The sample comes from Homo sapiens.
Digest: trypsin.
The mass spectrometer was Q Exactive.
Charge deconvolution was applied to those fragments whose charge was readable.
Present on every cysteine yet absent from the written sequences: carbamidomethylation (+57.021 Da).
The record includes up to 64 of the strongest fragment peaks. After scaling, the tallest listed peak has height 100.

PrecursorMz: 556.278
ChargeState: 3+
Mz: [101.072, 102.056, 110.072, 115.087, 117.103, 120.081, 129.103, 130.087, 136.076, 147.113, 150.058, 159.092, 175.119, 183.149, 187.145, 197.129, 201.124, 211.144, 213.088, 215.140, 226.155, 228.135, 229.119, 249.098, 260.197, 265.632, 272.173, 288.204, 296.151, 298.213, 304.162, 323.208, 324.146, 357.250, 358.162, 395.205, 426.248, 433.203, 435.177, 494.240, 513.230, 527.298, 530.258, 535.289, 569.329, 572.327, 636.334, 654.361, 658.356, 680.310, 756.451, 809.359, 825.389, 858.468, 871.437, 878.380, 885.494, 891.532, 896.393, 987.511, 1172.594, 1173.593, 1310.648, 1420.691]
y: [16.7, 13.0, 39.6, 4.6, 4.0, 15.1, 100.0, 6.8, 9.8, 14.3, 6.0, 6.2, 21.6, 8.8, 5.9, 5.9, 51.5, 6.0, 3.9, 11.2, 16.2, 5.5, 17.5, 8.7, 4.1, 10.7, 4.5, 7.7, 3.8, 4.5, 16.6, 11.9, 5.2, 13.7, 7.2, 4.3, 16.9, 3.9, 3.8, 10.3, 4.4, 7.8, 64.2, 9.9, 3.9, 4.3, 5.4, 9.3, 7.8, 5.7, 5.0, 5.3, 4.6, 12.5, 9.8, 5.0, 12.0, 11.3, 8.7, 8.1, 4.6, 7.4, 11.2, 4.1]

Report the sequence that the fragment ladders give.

The neutral mass is 1665.812 Da for the 3+ precursor at m/z 556.278.

y ladder (C-terminus first), start = water + proton (19.018):
y1 175.119: +156.101 = R
y2 304.162: +129.043 = E
y3 433.203: +129.041 = E
y4 530.258: +97.055 = P
y5 658.356: +128.098 = K
y7 858.468: +200.112 = a gap consistent with L/I + S, or T + V
y8 987.511: +129.043 = E
y9 1173.593: +186.082 = W
y10 1310.648: +137.055 = H
Gap from the last y ion to MH+: 356.17 = unidentified residues

From the N-terminus, the b series, with one proton (1.007) as its origin:
b2 229.119: +228.112 = a gap consistent with D + L/I, or E + V, or M + P
b4 494.240: +265.121 = a gap consistent with H + Q
b5 680.310: +186.070 = W
b6 809.359: +129.049 = E
b7 896.393: +87.034 = S

Joining the ladders at b 229.119 and y 1310.648: 128.06 = Q
Joining the ladders at b 896.393 and y 658.356: 113.08 = L/I

Reading, N- to C-terminus: [gap 228.112]QHWESLKPEER (unresolved stretches are given as masses). L = Leu or Ile.

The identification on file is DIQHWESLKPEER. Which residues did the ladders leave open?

228.112 Da is DI, whose residues add up to 228.111.
Total: 1665.811 Da calculated, 1665.812 Da from the precursor.

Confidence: 0.99
Assignments: y1 (175.119) | y2 (304.162) | y3 (433.203) | y4 (530.258) | y4^2 (265.632) | y5 (658.356) | y7 (858.468) | y8 (987.511) | y9 (1173.593) | y10 (1310.648) | b2 (229.119) | b4 (494.240) | b5 (680.310) | b6 (809.359) | b7 (896.393) | y4-17 (513.230) | y11-18 (1420.691) | b7-18 (878.380) | a2 (201.124) | internal-KP (226.155) | internal-HW-28 (296.151) | internal-HW (324.146) | Q immonium (101.072) | E immonium (102.056) | H immonium (110.072) | W immonium (159.092)